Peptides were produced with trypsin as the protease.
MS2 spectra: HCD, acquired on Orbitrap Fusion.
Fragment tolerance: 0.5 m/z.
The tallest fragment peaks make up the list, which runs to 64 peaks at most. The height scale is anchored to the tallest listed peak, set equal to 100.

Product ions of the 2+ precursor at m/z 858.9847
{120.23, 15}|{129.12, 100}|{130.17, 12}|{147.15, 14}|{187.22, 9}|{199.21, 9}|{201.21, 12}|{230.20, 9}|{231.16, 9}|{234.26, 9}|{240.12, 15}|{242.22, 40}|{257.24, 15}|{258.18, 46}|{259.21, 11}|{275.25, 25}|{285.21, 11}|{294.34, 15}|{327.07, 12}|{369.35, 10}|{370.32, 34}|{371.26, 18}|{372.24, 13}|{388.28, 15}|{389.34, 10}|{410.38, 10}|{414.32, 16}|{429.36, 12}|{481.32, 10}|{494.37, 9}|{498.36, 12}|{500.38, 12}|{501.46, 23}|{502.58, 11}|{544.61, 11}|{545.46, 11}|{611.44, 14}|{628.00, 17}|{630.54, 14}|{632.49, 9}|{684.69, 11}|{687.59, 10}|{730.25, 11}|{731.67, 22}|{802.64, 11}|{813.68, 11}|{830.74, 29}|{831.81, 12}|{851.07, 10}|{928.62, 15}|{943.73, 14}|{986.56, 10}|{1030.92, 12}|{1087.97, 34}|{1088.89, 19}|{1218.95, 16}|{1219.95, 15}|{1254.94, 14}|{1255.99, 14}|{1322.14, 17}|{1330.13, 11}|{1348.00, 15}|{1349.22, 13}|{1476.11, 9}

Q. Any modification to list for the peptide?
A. No, none.

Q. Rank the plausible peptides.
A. {"LKQEMGSIVTELIQK": "confident, 99%"}

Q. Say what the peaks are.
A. 129.12 -> y1-H2O, 147.15 -> y1, 242.22 -> b2, 275.25 -> y2, 370.32 -> b3, 388.28 -> y3, 501.46 -> y4, 544.61 -> y10^2 or b10^2, 630.54 -> b5 or y5, 687.59 -> b6, 731.67 -> y6, 802.64 -> y14^2, 813.68 -> y7-NH3, 830.74 -> y7, 831.81 -> y7+i, 943.73 -> y8, 986.56 -> b9, 1030.92 -> y9, 1087.97 -> y10, 1088.89 -> y10+i, 1218.95 -> y11, 1219.95 -> y11+i, 1348.00 -> y12, 1476.11 -> y13

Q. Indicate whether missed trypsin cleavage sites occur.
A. Missed cleavage count: 1; located after K2.

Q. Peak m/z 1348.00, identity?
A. m/z 1348.00 is due to y12, that is, the last 12 residues (EMGSIVTELIQK), charge 1+.